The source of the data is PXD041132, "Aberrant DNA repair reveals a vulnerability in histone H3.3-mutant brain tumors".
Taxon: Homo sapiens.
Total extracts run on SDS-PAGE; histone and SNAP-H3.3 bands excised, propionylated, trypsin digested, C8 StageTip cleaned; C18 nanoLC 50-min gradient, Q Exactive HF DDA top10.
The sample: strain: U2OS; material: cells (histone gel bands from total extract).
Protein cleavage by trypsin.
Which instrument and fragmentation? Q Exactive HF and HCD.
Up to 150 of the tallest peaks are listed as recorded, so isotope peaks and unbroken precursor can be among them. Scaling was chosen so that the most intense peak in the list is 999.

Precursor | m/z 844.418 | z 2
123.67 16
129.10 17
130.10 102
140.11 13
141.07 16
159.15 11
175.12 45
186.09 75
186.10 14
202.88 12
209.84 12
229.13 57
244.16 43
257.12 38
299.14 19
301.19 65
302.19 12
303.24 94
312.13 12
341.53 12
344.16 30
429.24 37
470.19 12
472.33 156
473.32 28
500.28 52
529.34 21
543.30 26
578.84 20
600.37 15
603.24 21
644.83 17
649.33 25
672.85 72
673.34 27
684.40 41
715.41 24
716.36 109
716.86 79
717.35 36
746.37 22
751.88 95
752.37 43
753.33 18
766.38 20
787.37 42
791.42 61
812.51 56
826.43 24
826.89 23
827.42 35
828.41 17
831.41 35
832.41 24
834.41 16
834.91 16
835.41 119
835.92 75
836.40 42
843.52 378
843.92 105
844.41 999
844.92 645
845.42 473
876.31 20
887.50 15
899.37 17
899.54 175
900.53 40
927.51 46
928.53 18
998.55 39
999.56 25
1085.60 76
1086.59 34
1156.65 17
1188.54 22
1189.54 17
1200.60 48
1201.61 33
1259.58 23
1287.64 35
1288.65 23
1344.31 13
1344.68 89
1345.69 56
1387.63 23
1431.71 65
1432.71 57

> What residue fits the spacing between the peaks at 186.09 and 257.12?
A difference of 71.03 is observed; it matches alanine (A), residue mass 71.04.

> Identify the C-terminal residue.
That is lysine (K).

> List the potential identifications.
GGAASGSDSADKK[Propionyl]AQGPK (confidence 85%)

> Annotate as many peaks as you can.
y1-H2O (129.10), b3 (186.09), a4 (229.13), y2 (244.16), b4 (257.12), y3 (301.19), y3 M+1 (302.19), b5 (344.16), y4 (429.24), y5 (500.28), y10++ (543.30), b8 (603.24), y13++ (672.85), y6 (684.40), y14++ (716.36), y14++ M+1 (716.86), y15++ (751.88), y7 (812.51), prec-H2O++ (835.41), prec-H2O++ M+1 (835.92), prec++ (844.41), prec++ M+1 (844.92), prec++ M+2 (845.42), y8 (927.51), y9 (998.55), y9 M+1 (999.56), y10 (1085.60), b13 (1188.54), b13 M+1 (1189.54), y11 (1200.60), y11 M+1 (1201.61), b14 (1259.58), y12 (1287.64), y12 M+1 (1288.65), y13 (1344.68), y13 M+1 (1345.69), b15 (1387.63), y14 (1431.71), y14 M+1 (1432.71)

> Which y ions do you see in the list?
y2, y3, y4, y5, y6, y7, y8, y9, y10, y11, y12, y13, y14 and y15.